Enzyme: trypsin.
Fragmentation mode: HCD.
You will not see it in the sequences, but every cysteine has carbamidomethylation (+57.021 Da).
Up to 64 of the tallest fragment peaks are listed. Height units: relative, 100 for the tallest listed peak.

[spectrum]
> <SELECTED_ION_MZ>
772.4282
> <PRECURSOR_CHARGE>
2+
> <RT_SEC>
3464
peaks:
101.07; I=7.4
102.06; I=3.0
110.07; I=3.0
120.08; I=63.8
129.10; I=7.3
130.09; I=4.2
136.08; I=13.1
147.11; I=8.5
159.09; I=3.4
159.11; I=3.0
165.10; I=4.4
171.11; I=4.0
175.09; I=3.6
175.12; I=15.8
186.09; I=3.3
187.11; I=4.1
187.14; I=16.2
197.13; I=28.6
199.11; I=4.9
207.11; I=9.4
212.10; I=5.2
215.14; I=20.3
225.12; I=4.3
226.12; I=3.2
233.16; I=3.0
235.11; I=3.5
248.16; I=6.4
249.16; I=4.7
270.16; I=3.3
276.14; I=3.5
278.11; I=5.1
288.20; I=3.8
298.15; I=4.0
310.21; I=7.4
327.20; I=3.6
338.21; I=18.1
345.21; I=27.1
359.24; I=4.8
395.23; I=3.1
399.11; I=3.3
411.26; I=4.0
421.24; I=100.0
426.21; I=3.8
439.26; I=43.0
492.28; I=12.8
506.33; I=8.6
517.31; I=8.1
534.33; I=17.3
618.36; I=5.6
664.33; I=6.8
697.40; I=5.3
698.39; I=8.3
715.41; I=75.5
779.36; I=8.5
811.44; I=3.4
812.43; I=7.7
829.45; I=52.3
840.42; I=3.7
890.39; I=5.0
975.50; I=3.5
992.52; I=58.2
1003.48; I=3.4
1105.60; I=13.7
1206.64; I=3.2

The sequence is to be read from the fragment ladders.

The neutral mass calculated from the precursor m/z 772.4282 and charge 2+ is 1542.842 Da.

In the y series, reading runs from the C-terminus and begins at water plus a proton (19.018):
y1 175.12: +156.10 = R
y2 288.20: +113.08 = L/I
y3 359.24: +71.04 = A
y5 517.31: +158.07 = perhaps A + S, or G + T (order unknown)
y6 618.36: +101.05 = T
y(n) 992.52: +374.16 = residues left unassigned
y(n) 1105.60: +113.08 = L/I
y(n) 1206.64: +101.04 = T
From the end of the y ladder to the whole peptide (MH+): 337.21 = residues left unassigned

b series (read from the N-terminus; start 1.007, a proton):
b(n) 225.12: +224.11 = residues left unassigned
b(n) 338.21: +113.09 = L/I
b(n) 439.26: +101.05 = T
b(n) 715.41: +276.15 = perhaps L/I + Y (order unknown)
b(n) 829.45: +114.04 = N

b 715.41 plus y 992.52 differs from the neutral mass plus two protons by 163.07 = Y
b 829.45 plus y 618.36 differs from the neutral mass plus two protons by 97.05 = P

That gives {224.11}LTLYNPT{158.07}ALR; these steps do not settle the rest. Any L could be I.

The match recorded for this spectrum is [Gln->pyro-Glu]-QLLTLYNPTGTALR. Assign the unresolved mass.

224.11: [Gln->pyro-Glu]-QL, 224.116 by calculation
158.07: GT, 158.069 by calculation
Peptide mass: 1542.841 Da (calculated).

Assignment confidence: near certain, 99%
Matched peaks:
| m/z | ion |
|---|---|
| 421.24 | b4-H2O |
| 715.41 | b6 |
| 992.52 | y9 |
| 829.45 | b7 |
| 439.26 | b4 |
| 197.13 | a2 |
| 215.14 | int LT |
| 338.21 | b3 |
| 534.33 | b5-H2O |
| 187.14 | int LT-CO |
| 175.12 | y1 |
| 1105.60 | y10 |
| 136.08 | imm Y |
| 207.11 | b2-H2O |
| 517.31 | y5 |
| 101.07 | imm Q |
| 310.21 | a3 |
| 618.36 | y6 |
| 212.10 | int NP |
| 278.11 | int YN |
| 199.11 | int PT |
| 359.24 | y3 |
| 225.12 | b2 |
| 411.26 | a4 |
| 171.11 | int PT-CO |
| 288.20 | y2 |
| 975.50 | y9-NH3 |
| 811.44 | b7-H2O |
| 1206.64 | y11 |